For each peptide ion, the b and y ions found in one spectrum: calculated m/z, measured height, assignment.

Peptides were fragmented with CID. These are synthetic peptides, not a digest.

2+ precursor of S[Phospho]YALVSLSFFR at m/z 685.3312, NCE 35
<peaks>
322.187|0.25 = y2,
331.069|0.09 = b2,
402.106|0.48 = b3,
428.240|0.01 = y7^2,
469.256|0.32 = y3,
484.782|0.03 = y8^2,
515.190|0.18 = b4,
520.300|0.02 = y9^2,
556.288|0.39 = y4,
601.832|0.03 = y10^2,
614.259|0.35 = b5,
669.372|0.17 = y5,
756.404|1.00 = y6,
814.375|0.03 = b7,
855.472|0.59 = y7,
901.407|0.03 = b8,
968.556|0.24 = y8,
1039.594|0.06 = y9,
1048.475|0.09 = b9,
1195.543|0.04 = b10
</peaks>

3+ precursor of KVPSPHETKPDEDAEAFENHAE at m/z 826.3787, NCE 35
<peaks>
356.156|0.02 = y3,
470.199|0.02 = y4,
502.780|0.02 = b9^2,
599.242|0.03 = y5,
608.820|0.06 = b11^2,
631.252|0.01 = y11^2,
673.341|0.02 = b12^2,
730.854|0.08 = b13^2,
737.292|0.08 = y13^2,
746.310|0.09 = y6,
766.373|0.04 = b14^2,
775.410|0.04 = b7,
801.339|0.02 = y14^2,
817.348|0.10 = y7,
851.863|0.06 = y15^2,
866.413|0.06 = b16^2,
876.457|0.02 = b8,
916.384|0.02 = y16^2,
939.947|0.05 = b17^2,
946.390|0.04 = y8,
984.914|0.02 = y17^2,
1004.552|0.12 = b9,
1017.427|0.08 = y9,
1033.440|0.14 = y18^2,
1061.490|0.10 = b19^2,
1076.956|0.02 = y19^2,
1125.483|1.00 = y20^2,
1130.019|0.04 = b20^2,
1132.454|0.02 = y10,
1165.538|0.01 = b21^2,
1175.017|0.08 = y21^2,
1261.497|0.04 = y11,
1473.576|0.03 = y13
</peaks>

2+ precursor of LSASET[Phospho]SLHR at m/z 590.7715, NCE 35
<peaks>
175.119|0.18 = y1,
201.123|0.05 = b2,
272.160|0.03 = b3,
312.178|0.42 = y2,
347.158|0.03 = y5^2,
359.193|0.03 = b4,
411.679|0.05 = y6^2,
425.262|0.23 = y3,
455.195|0.36 = y7^2,
488.235|0.13 = b5,
490.714|0.99 = y8^2,
503.716|0.06 = b9^2,
512.294|1.00 = y4,
534.229|0.82 = y9^2,
669.249|0.04 = b6,
693.308|0.16 = y5,
822.351|0.12 = y6,
869.365|0.04 = b8,
909.383|0.30 = y7,
980.420|0.25 = y8,
1006.424|0.22 = b9,
1067.452|0.04 = y9
</peaks>

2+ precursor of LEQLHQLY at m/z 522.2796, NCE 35
<peaks>
182.081|0.40 = y1,
243.134|0.22 = b2,
295.165|0.05 = y2,
311.171|0.01 = b5^2,
371.193|0.11 = b3,
375.201|0.07 = b6^2,
401.216|0.07 = y6^2,
423.224|0.20 = y3,
431.743|0.66 = b7^2,
465.738|0.03 = y7^2,
484.277|0.06 = b4,
560.283|0.17 = y4,
621.336|0.10 = b5,
673.367|0.13 = y5,
749.394|0.16 = b6,
801.425|0.43 = y6,
862.478|1.00 = b7,
930.468|0.04 = y7
</peaks>

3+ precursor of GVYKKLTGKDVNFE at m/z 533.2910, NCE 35
<peaks>
295.129|0.14 = y2,
488.303|0.03 = b9^2,
508.240|0.02 = y4,
545.816|0.08 = b10^2,
576.350|0.03 = b5,
595.351|0.07 = b11^2,
639.856|0.08 = y11^2,
652.372|0.27 = b12^2,
689.434|0.03 = b6,
721.388|0.32 = y12^2,
725.906|1.00 = b13^2,
790.482|0.03 = b7,
808.384|0.03 = y7,
909.431|0.02 = y8
</peaks>

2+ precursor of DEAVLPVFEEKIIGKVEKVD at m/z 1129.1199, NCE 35
<peaks>
316.114|0.03 = b3,
361.208|0.03 = y3,
415.182|0.18 = b4,
490.251|0.07 = y4,
528.266|0.08 = b5,
589.319|0.06 = y5,
625.319|0.02 = b6,
685.864|0.03 = b12^2,
717.414|0.04 = y6,
724.388|0.02 = b7,
767.430|0.03 = y13^2,
774.436|0.22 = y7,
865.490|0.65 = y15^2,
871.456|0.02 = b8,
884.498|0.04 = b16^2,
887.520|0.17 = y8,
922.032|0.34 = y16^2,
949.019|0.07 = b17^2,
971.567|0.07 = y17^2,
1000.499|0.13 = b9,
1007.085|0.22 = y18^2,
1013.067|0.44 = b18^2,
1062.601|1.00 = b19^2,
1071.606|0.86 = y19^2,
1257.636|0.12 = b11,
1370.720|0.20 = b12,
1386.784|0.09 = y12,
1483.804|0.24 = b13,
1533.852|0.17 = y13,
1540.826|0.03 = b14,
1632.921|0.03 = y14,
1668.921|0.08 = b15,
1729.974|0.81 = y15,
1767.989|0.09 = b16,
1843.057|0.11 = y16,
1897.032|0.08 = b17
</peaks>

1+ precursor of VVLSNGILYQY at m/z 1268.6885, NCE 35
<peaks>
473.203|0.04 = y3,
513.303|0.01 = b5,
570.325|0.06 = b6,
586.287|0.09 = y4,
683.409|0.27 = b7,
699.371|0.05 = y5,
756.393|0.14 = y6,
796.493|0.38 = b8,
870.436|0.15 = y7,
957.468|0.31 = y8,
959.556|0.76 = b9,
1070.552|0.80 = y9,
1087.615|1.00 = b10,
1169.620|0.02 = y10
</peaks>

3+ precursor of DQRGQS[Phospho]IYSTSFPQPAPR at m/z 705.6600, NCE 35
<peaks>
272.172|0.06 = y2,
284.664|0.01 = y5^2,
333.190|0.27 = y6^2,
406.724|0.11 = y7^2,
440.262|0.35 = y4,
450.240|0.01 = y8^2,
500.764|0.02 = y9^2,
514.714|0.05 = b8^2,
544.280|0.02 = y10^2,
558.229|0.03 = b9^2,
568.320|0.05 = y5,
585.274|0.03 = b5,
608.753|0.04 = b10^2,
625.812|0.08 = y11^2,
652.269|0.09 = b11^2,
665.373|1.00 = y6,
725.804|0.14 = b12^2,
765.853|0.02 = y13^2,
774.330|0.03 = b13^2,
812.441|0.20 = y7,
829.882|0.06 = y14^2,
838.359|0.20 = b14^2,
899.473|0.13 = y8,
922.404|0.10 = b16^2,
1028.420|0.02 = b8,
1087.553|0.02 = y10,
1216.499|0.01 = b10,
1303.531|0.03 = b11,
1450.600|0.09 = b12
</peaks>